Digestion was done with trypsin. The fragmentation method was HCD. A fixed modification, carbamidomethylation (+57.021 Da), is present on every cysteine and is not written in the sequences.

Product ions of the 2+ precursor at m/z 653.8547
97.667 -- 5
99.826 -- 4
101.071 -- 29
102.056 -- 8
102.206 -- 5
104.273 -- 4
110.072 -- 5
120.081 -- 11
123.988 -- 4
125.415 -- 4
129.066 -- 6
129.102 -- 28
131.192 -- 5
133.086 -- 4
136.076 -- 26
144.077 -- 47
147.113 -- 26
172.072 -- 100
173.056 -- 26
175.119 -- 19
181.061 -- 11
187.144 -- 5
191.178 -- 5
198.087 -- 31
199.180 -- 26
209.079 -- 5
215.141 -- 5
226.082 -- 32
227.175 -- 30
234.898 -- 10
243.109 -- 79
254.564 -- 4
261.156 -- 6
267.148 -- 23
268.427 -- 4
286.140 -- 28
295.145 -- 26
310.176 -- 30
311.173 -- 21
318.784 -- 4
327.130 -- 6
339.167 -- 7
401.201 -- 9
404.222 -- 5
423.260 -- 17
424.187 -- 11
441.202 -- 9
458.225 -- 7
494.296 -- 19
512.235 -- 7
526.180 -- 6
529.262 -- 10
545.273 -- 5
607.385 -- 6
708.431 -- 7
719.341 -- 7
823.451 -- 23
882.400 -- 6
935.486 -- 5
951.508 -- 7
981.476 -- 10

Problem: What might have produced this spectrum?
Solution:
  (carb)-QALQDTLALYK - confident, 99%

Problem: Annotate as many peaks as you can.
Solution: 101.071: immonium Q | 129.102: y1-18 | 136.076: immonium Y | 144.077: a1 | 147.113: y1 | 172.072: b1 | 187.144: int. TL-28 | 215.141: int. TL | 226.082: b2-17 | 243.109: b2 | 310.176: y2 | 339.167: b3-17 | 401.201: int. DTLA | 423.260: y3 | 458.225: int. LQDT | 494.296: y4 | 607.385: y5 | 708.431: y6 | 823.451: y7 | 951.508: y8